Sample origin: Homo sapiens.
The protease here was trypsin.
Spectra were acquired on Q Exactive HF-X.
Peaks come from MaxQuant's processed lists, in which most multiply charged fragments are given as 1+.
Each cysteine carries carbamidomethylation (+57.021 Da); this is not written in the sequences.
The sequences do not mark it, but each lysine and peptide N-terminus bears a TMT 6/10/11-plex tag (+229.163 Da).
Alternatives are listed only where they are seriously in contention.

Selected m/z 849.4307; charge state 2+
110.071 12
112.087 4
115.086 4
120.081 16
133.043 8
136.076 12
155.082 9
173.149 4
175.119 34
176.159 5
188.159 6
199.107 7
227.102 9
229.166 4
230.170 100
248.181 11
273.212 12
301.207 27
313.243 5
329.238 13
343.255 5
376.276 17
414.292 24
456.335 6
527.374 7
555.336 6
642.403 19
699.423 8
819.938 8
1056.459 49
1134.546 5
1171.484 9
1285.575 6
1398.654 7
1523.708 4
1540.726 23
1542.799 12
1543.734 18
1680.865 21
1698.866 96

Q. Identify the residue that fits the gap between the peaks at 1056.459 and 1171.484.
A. The distance between the peaks is 115.025, which fits the residue mass of aspartate (D), 115.027.

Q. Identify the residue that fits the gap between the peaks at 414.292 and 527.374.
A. Taking the difference yields 113.082, in agreement with leucine or isoleucine (L/I), residue mass 113.084.

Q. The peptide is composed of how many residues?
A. Residues: 13.

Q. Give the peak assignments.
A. 175.119: y1; 1056.459: y9; 1171.484: y10; 301.207: b1; 414.292: b2; 527.374: b3; 642.403: b4; 699.423: b5; 1134.546: b9; 273.212: a1; 112.087: Imm-R-NH3; 120.081: Imm-F; 133.043: Imm-C(cam); 230.170: intact tag

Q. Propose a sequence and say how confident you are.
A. ALLDGMGSCLFER - 99%

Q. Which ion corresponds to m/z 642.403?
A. The peak at m/z 642.403 belongs to b4, i.e. the first 4 residues (ALLD), charge 1+.